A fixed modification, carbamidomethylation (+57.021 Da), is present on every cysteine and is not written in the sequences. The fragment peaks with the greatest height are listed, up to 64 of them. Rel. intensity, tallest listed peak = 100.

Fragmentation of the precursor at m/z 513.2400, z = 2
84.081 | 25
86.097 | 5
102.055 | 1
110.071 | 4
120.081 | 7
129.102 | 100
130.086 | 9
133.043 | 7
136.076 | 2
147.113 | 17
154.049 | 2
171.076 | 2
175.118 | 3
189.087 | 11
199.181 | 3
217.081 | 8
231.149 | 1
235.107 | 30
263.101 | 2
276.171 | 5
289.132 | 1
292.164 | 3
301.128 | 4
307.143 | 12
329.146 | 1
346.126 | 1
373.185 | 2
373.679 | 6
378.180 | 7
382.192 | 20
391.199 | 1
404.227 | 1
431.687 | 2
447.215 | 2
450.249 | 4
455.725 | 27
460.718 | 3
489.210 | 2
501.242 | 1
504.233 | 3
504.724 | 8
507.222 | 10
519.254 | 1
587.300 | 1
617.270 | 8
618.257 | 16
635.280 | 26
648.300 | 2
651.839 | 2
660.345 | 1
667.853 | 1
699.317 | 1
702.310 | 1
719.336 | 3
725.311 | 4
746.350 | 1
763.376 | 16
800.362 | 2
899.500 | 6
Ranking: {"DFKQEACK": "99%"}
Modifications: only the fixed ones
Monoisotopic mass: 1024.4648 Da
Error: +0.6 ppm
Explained intensity: 83%
Bonds covered: 7 of 7
Source protein: Tetratricopeptide SHNi-TPR domain-containing protein (100121842, A0A7M7GFB5)
Taxon: Nasonia vitripennis
Residues whose order the peaks leave open: none
Marked peaks: y1-H2O (129.102), a2 (235.107), y7 2+ (455.725), y5 (635.280), imm(K-NH3) (84.081), y6 2+ (382.192), y1 (147.113), y6 (763.376), y5-NH3 (618.257), y2 (307.143), y4 (507.222), y1-NH3 (130.086), parent-NH3 2+ (504.724), y5-H2O (617.270), y3 (378.180), imm(F) (120.081), imm(C(cam)) (133.043), y6-NH3 2+ (373.679), internal-FK (276.171), parent-H2O 2+ (504.233), b6 (719.336), y7-NH3 2+ (447.215), y4-H2O (489.210), b3-H2O (373.185), b2 (263.101), b5 (648.300), b6-NH3 (702.310), b4-H2O (501.242), y6-NH3 (746.350), b3 (391.199), imm(E) (102.055), internal-FKQ (404.227), y2-H2O (289.132), internal-QEA (329.146), b4 (519.254)

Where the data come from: The sample analysed here came from Nasonia vitripennis. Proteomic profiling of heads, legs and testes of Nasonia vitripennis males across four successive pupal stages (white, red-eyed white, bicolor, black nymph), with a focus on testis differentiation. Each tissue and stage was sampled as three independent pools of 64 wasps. Protease: trypsin. Instrument for these spectra: Q Exactive HF.